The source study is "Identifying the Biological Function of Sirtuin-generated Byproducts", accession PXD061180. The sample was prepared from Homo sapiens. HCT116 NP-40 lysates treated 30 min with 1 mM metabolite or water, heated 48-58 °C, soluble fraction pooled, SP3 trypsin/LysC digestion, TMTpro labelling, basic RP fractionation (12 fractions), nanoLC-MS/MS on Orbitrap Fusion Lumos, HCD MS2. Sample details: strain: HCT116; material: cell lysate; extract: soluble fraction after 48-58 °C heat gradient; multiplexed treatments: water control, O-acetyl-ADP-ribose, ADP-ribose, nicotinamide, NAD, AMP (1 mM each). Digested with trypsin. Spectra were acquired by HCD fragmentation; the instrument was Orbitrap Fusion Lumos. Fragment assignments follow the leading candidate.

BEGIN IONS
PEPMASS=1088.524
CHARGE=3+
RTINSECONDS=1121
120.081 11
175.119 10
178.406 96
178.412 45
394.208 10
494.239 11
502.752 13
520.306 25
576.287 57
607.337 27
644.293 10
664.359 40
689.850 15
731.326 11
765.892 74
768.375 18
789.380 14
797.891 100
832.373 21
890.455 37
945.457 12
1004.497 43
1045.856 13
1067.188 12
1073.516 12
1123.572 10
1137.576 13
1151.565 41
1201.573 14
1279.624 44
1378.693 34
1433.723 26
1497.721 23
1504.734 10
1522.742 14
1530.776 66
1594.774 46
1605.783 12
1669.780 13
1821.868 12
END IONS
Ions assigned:
ion	m/z
y1 +R	175.12
y5	644.29
y6 +S	731.33
y7 +T	832.37
y8 +I	945.46
y9 +Q	1073.52
y10 +Q	1201.57
y13 +PAQ	1497.72
y14 +P	1594.77
y14++	797.89
b3 +[+304.2071]-SGA	520.31
b4 +S	607.34
b5 +G	664.36
b7 +PE	890.46
b8 +N	1004.50
b9 +F	1151.57
b10 +Q	1279.62
b11 +V	1378.69
b13 +GS	1522.74
b14 +M[+15.9949]	1669.78
y7-CH4SO	768.38
y10-CH4SO	1137.58
y13-CH4SO	1433.72
y14-CH4SO	1530.78
y14-CH4SO++	765.89
y14-NH3++	789.38
y17-CH4SO	1821.87
b13-H2O	1504.73
b14-CH4SO	1605.78
a9	1123.57
parent-CH4SO+++	1067.19
internal-PPAQ	394.21
immonium F	120.08
Candidate sequences:
1. [+304.2071]-SGASGPENFQVGSM[+15.9949]PPAQQQITSGQM[+15.9949]HR - 99%
Modifications: a TMTpro tag on the N-terminus, oxidation on M14 and oxidation on M26; Theoretical neutral mass: 3262.5420 Da; Bond coverage: 18 of 27; Species: Homo sapiens; Precursor neutral mass: 3262.550 Da; Stretches of unproven order: S1-A3, P6-E7, G12-S13, P16-Q18, G24-H27